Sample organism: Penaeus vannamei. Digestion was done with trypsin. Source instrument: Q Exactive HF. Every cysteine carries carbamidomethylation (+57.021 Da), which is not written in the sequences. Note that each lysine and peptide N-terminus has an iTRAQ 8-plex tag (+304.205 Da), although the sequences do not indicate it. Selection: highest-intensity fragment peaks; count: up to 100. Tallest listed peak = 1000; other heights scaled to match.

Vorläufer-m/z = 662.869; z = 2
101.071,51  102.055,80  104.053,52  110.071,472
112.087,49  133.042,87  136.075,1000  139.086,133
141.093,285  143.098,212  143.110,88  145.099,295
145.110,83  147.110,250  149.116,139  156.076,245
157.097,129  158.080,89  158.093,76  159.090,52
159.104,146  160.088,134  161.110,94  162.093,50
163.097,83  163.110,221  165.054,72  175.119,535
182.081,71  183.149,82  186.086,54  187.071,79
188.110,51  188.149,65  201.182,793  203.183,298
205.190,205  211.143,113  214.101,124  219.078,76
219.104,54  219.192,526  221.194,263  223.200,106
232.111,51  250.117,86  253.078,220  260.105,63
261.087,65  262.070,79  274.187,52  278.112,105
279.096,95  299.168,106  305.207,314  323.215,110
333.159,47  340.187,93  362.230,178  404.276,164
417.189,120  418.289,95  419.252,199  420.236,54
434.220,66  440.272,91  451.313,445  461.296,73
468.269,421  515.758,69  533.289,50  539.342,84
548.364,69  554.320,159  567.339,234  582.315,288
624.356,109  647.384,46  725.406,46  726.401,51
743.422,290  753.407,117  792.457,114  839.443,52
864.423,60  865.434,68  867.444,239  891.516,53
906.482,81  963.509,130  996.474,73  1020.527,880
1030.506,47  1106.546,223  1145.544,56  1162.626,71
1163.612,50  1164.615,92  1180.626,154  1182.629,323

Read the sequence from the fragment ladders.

A precursor at m/z 662.869 with charge 2+ means a neutral mass of 1323.723 Da.

y ladder, starting at 19.018 for water plus a proton, read from the C-terminus:
y1 175.119: +156.101 = R
y2 274.187: +99.068 = V
y3 434.220: +160.033 = C(+57.02)
y4 533.289: +99.069 = V
y6 743.422: +210.133 = maybe L/I + P; order not shown
y7 906.482: +163.060 = Y
y8 963.509: +57.027 = G
From the end of the y ladder to the whole peptide (MH+): 361.22 = G with the terminal +304.21

Take a proton (1.007) as the start and read the b series from the N-terminus:
b1 362.230: +361.223 = G with the terminal +304.21
b2 419.252: +57.022 = G
b3 582.315: +163.063 = Y
b5 792.457: +210.142 = maybe L/I + P; order not shown
b6 891.516: +99.059 = V
From the final b ion to the full peptide (MH+, water subtracted): 415.20 = a stretch of undetermined residues

Together the steps give GGY[210.142]VCVR, with each open stretch written as its mass.

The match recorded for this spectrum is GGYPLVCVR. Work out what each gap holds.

PL accounts for the 210.142 gap (calc. 210.137).
Whole peptide: calculated 1323.728 Da, measured 1323.723.

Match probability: 0.99
Assigned peaks: 175.119 y1 +R, 274.187 y2 +V, 434.220 y3 +C, 533.289 y4 +V, 743.422 y6 +PL, 906.482 y7 +Y, 963.509 y8 +G, 362.230 b1 +G, 419.252 b2 +G, 582.315 b3 +Y, 792.457 b5 +PL, 891.516 b6 +V, 158.093 y1-NH3, 417.189 y3-NH3, 726.401 y6-NH3, 554.320 a3, 112.087 immonium R-NH3, 133.042 immonium C(cam), 136.075 immonium Y